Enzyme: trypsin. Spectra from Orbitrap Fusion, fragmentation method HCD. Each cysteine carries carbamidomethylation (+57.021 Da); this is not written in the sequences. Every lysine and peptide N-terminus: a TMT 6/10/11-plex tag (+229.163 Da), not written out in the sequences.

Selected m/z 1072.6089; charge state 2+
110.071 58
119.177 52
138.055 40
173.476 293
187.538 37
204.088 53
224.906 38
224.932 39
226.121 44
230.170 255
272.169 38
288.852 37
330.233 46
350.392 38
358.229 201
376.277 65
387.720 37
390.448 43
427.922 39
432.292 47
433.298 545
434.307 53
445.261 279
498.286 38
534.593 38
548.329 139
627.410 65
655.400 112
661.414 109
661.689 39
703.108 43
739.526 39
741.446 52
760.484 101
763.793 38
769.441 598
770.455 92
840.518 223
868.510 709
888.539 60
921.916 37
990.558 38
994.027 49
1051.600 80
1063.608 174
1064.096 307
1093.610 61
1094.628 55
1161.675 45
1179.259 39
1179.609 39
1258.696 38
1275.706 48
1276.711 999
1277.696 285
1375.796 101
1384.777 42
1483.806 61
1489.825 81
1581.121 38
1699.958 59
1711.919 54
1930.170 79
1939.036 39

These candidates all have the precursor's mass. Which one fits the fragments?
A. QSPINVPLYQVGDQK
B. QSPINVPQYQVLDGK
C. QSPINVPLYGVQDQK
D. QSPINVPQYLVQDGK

Select B (QSPINVPQYQVLDGK). b and y ions that find a matching peak: 10 for A, 19 for B, 10 for C and 16 for D.

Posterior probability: 99%
Annotation:
* 376.28 = y1
* 433.30 = y2
* 548.33 = y3
* 661.41 = y4
* 760.48 = y5
* 888.54 = y6
* 1051.60 = y7
* 1276.71 = y9
* 1375.80 = y10
* 1489.83 = y11
* 1699.96 = y13
* 358.23 = b1
* 445.26 = b2
* 655.40 = b4
* 769.44 = b5
* 868.51 = b6
* 1093.61 = b8
* 1483.81 = b11
* 1711.92 = b13
* 1258.70 = y9-H2O
* 330.23 = a1
* 741.45 = a5
* 840.52 = a6
* 1063.61 = precursor-H2O++
* 1064.10 = precursor-NH3++
* 226.12 = internal-PQ
* 230.17 = whole tag